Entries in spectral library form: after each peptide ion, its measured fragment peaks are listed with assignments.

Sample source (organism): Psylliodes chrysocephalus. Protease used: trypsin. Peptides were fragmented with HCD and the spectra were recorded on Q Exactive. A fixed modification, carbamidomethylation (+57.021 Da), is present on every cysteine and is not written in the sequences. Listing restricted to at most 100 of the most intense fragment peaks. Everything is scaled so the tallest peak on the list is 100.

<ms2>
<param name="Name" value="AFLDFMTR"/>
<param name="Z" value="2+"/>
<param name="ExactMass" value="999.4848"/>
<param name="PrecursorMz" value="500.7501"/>
<data>
  <Peak Mz="70.066" intensity="4"/>
  <Peak Mz="72.081" intensity="11"/>
  <Peak Mz="74.364" intensity="1"/>
  <Peak Mz="74.368" intensity="1"/>
  <Peak Mz="84.081" intensity="6"/>
  <Peak Mz="86.097" intensity="56" annotation="imm(L/I)"/>
  <Peak Mz="86.929" intensity="2"/>
  <Peak Mz="88.040" intensity="4" annotation="imm(D)"/>
  <Peak Mz="101.071" intensity="1"/>
  <Peak Mz="102.055" intensity="1"/>
  <Peak Mz="104.053" intensity="3" annotation="imm(M)"/>
  <Peak Mz="110.072" intensity="3"/>
  <Peak Mz="120.081" intensity="63" annotation="imm(F)"/>
  <Peak Mz="129.102" intensity="7"/>
  <Peak Mz="130.086" intensity="8"/>
  <Peak Mz="136.076" intensity="8"/>
  <Peak Mz="141.102" intensity="3"/>
  <Peak Mz="147.113" intensity="13"/>
  <Peak Mz="156.102" intensity="3"/>
  <Peak Mz="158.092" intensity="2" annotation="y1-NH3"/>
  <Peak Mz="159.091" intensity="3"/>
  <Peak Mz="173.128" intensity="9"/>
  <Peak Mz="175.119" intensity="8" annotation="y1"/>
  <Peak Mz="177.102" intensity="1"/>
  <Peak Mz="183.113" intensity="7"/>
  <Peak Mz="185.166" intensity="1"/>
  <Peak Mz="187.144" intensity="2"/>
  <Peak Mz="191.118" intensity="91" annotation="a2"/>
  <Peak Mz="197.128" intensity="1"/>
  <Peak Mz="201.123" intensity="100" annotation="LD-CO internal"/>
  <Peak Mz="215.138" intensity="4"/>
  <Peak Mz="217.080" intensity="1"/>
  <Peak Mz="219.113" intensity="47" annotation="b2"/>
  <Peak Mz="227.102" intensity="2"/>
  <Peak Mz="229.118" intensity="15" annotation="LD internal"/>
  <Peak Mz="233.165" intensity="10" annotation="FL-CO internal"/>
  <Peak Mz="242.149" intensity="2"/>
  <Peak Mz="259.140" intensity="3" annotation="y2-NH3"/>
  <Peak Mz="261.157" intensity="3" annotation="FL internal"/>
  <Peak Mz="263.103" intensity="2" annotation="DF internal"/>
  <Peak Mz="263.138" intensity="1"/>
  <Peak Mz="276.167" intensity="4" annotation="y2"/>
  <Peak Mz="277.153" intensity="1"/>
  <Peak Mz="278.153" intensity="10"/>
  <Peak Mz="279.096" intensity="1"/>
  <Peak Mz="287.174" intensity="1"/>
  <Peak Mz="305.108" intensity="3"/>
  <Peak Mz="307.144" intensity="3"/>
  <Peak Mz="332.197" intensity="1" annotation="b3"/>
  <Peak Mz="351.689" intensity="3"/>
  <Peak Mz="371.177" intensity="3"/>
  <Peak Mz="373.152" intensity="5"/>
  <Peak Mz="376.187" intensity="5" annotation="FLD internal"/>
  <Peak Mz="380.142" intensity="8"/>
  <Peak Mz="380.179" intensity="1"/>
  <Peak Mz="386.186" intensity="1"/>
  <Peak Mz="391.237" intensity="3"/>
  <Peak Mz="391.697" intensity="1" annotation="y6(2+)"/>
  <Peak Mz="404.194" intensity="5"/>
  <Peak Mz="407.207" intensity="8" annotation="y3"/>
  <Peak Mz="433.726" intensity="1"/>
  <Peak Mz="465.232" intensity="1" annotation="y7(2+)"/>
  <Peak Mz="482.731" intensity="2"/>
  <Peak Mz="491.240" intensity="6"/>
  <Peak Mz="493.226" intensity="4"/>
  <Peak Mz="554.276" intensity="33" annotation="y4"/>
  <Peak Mz="555.289" intensity="8"/>
  <Peak Mz="651.293" intensity="1" annotation="y5-H2O"/>
  <Peak Mz="669.302" intensity="49" annotation="y5"/>
  <Peak Mz="685.344" intensity="1"/>
  <Peak Mz="702.366" intensity="4"/>
  <Peak Mz="714.852" intensity="2"/>
  <Peak Mz="765.360" intensity="1" annotation="y6-NH3"/>
  <Peak Mz="770.377" intensity="6"/>
  <Peak Mz="771.378" intensity="19"/>
  <Peak Mz="782.387" intensity="47" annotation="y6"/>
</data>
</ms2>
Confidence in the match: confident, 99%